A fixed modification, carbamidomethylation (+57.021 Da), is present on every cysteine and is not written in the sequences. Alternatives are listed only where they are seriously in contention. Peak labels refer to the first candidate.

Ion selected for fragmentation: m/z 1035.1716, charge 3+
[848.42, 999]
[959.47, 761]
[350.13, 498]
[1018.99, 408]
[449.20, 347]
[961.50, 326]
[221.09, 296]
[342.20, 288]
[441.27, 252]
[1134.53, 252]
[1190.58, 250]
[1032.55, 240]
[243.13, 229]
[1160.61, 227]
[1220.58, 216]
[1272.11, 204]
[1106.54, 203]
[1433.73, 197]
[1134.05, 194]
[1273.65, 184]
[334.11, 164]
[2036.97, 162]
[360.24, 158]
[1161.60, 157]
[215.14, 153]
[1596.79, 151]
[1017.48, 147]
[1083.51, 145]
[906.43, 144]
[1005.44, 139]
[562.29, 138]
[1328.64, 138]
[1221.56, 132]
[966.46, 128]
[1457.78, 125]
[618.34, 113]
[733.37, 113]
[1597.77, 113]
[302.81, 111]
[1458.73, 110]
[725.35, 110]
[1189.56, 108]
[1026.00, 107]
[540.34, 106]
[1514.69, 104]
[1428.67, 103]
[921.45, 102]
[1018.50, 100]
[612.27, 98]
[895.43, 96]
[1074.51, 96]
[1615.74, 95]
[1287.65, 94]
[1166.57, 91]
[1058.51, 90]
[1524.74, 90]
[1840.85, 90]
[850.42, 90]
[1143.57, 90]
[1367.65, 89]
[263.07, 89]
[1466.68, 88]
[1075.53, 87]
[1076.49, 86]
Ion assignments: {"y5": 618.34, "y6": 733.37, "y8": 959.47, "y9": 1106.54, "y10": 1220.58, "y12": 1514.69, "y13": 1615.74, "y15²⁺": 906.43, "b2": 243.13, "b3": 342.20, "b4": 441.27, "b5": 540.34, "a2": 215.14}
Shortlist:
  ELVVVYGTTENSPVTFM(+15.99)NFPEDTLEQK [probable]
Calculated monoisotopic mass: 3102.4743 Da
Explained intensity: 24%
Bond coverage: 12 of 26
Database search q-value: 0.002
Species: Mus musculus
Observed mass: 3102.493 Da
Residues the ladder does not order: E1-L2, Y6-S12, P13-V14, F16-M17, P20-E21, T23-K27

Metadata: Sample organism: Mus musculus. The study asks whether glycolipid- and galectin-driven (GL-Lect) endocytosis operates in mouse intestinal enterocytes. Galectins in jejunum enterocyte lysates were enriched with lactose beads and identified by MS. His-tagged galectin-3 bound to jejunum (versus PBS alone) was pulled down with Ni-NTA to identify its binding partners. The sample: strain: C57BL/6; material: jejunum enterocytes. Proteins were digested with trypsin. Method used for fragmentation: HCD.